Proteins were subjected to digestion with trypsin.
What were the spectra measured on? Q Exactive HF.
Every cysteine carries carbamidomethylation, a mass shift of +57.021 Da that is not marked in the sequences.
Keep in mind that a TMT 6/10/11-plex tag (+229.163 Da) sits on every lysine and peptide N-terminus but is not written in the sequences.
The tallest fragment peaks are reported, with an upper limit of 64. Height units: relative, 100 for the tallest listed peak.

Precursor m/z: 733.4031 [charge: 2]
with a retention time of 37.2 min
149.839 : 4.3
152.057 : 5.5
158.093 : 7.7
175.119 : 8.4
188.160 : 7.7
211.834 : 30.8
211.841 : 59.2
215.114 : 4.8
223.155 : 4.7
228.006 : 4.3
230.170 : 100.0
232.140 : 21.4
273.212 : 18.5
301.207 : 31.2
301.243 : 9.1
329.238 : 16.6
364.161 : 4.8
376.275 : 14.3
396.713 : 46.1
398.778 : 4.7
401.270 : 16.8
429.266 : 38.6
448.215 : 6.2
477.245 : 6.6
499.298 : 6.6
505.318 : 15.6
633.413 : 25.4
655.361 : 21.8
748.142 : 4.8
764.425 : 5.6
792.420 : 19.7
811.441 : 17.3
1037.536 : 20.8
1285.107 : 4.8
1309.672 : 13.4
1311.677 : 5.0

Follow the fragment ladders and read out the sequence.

For precursor m/z 733.4031 and charge 2+: neutral mass 1464.792 Da.

Start at 19.018 (water plus a proton) and follow the y series from the C-terminus:
y1 175.119: +156.101 = R
y2 232.140: +57.021 = G
y4 448.215: +216.075 = a gap that fits D + T, or E + S (order open)
y ion 811.441: +363.226 = a gap (residues unknown)
y ion 1037.536: +226.095 = a gap that fits E + P (order open)
Mass difference, last y ion to MH+: 428.26 = a gap that fits A + Q, after taking off the terminal +229.16 (order open)

b ions: N-terminus first, starting mass one proton (1.007):
b1 301.207: +300.200 = A with the terminal +229.16
b2 429.266: +128.059 = Q
b4 655.361: +226.095 = a gap that fits E + P (order open)
b5 792.420: +137.059 = H

Given the precursor mass, the b ion at 792.420 and the y ion at 448.215 break bonds that are 226.17 apart: tentatively L/I + L/I

These steps get as far as AQ[226.095]H[226.17][216.075]GR, leaving the gaps open.

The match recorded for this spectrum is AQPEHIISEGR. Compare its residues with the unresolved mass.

The gap of 226.095 is PE, calculated 226.095.
The gap of 226.17 is II, calculated 226.168.
The gap of 216.075 is SE, calculated 216.075.
Peptide mass: 1464.789 Da (calculated).

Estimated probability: 0.99
Peak labels: 175.12 (y1 +R), 232.14 (y2 +G), 448.22 (y4 +SE), 811.44 (y7 +HII), 1037.54 (y9 +PE), 301.21 (b1 +A), 429.27 (b2 +Q), 655.36 (b4 +PE), 792.42 (b5 +H), 396.71 (b5++), 158.09 (y1-NH3), 215.11 (y2-NH3), 273.21 (a1), 401.27 (a2), 764.43 (a5), 364.16 (internal PEH), 477.25 (internal PEHI), 230.17 (intact tag)